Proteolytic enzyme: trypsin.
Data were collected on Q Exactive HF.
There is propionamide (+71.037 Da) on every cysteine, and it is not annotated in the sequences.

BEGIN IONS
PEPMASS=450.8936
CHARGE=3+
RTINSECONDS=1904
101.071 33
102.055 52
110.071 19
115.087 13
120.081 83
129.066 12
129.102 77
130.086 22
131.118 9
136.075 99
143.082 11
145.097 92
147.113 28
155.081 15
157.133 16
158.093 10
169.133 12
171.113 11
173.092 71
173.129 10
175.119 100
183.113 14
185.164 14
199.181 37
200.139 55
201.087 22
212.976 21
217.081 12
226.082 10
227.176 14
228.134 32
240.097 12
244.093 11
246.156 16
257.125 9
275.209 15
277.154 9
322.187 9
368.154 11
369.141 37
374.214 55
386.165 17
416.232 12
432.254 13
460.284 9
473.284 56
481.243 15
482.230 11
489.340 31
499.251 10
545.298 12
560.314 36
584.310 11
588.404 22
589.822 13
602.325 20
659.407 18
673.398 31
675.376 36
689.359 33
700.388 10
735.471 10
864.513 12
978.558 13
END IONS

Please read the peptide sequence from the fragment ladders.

Precursor at m/z 450.8936 and 3+, hence neutral mass 1349.659 Da.

Here is the y series, read from the C-terminus and starting from water plus a proton (19.018):
y1 175.119: +156.101 = R
y2 246.156: +71.037 = A
y3 374.214: +128.058 = Q
y4 473.284: +99.070 = V
y5 602.325: +129.041 = E
y6 689.359: +87.034 = S
What remains between the final y ion and the whole peptide (MH+)? 661.31 = residues not identified by this step

For the b series, read from the N-terminus and start from a proton (1.007):
b2 257.125: +256.118 = perhaps Q + Q
b3 386.165: +129.040 = E
b4 499.251: +113.086 = L/I

Across the two ladders, b 499.251 to the complement of y 689.359: 163.06 = Y

So far the sequence reads <256.118>ELYSEVQAR, with masses in place of the unread parts. Any L could be I.

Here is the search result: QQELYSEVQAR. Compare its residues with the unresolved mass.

Gap 256.118 -> QQ (256.117)
The whole peptide comes to 1349.658 Da, against 1349.659 measured.

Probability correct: 99%
Explained peaks: 101.071 is a1; 102.055 is imm(E); 136.075 is imm(Y); 158.093 is y1-NH3; 175.119 is y1; 240.097 is b2-NH3; 246.156 is y2; 257.125 is b2; 368.154 is b3-H2O; 369.141 is b3-NH3; 374.214 is y3; 386.165 is b3; 473.284 is y4; 481.243 is b4-H2O; 482.230 is b4-NH3; 499.251 is b4; 584.310 is y5-H2O; 602.325 is y5; 689.359 is y6
Likely also present: TAAENEFVTLKK (3+), giving 147.113 is y1; 173.092 is b2; 275.209 is y2; 489.340 is y4; 588.404 is y5; 735.471 is y6; 864.513 is y7; 978.558 is y8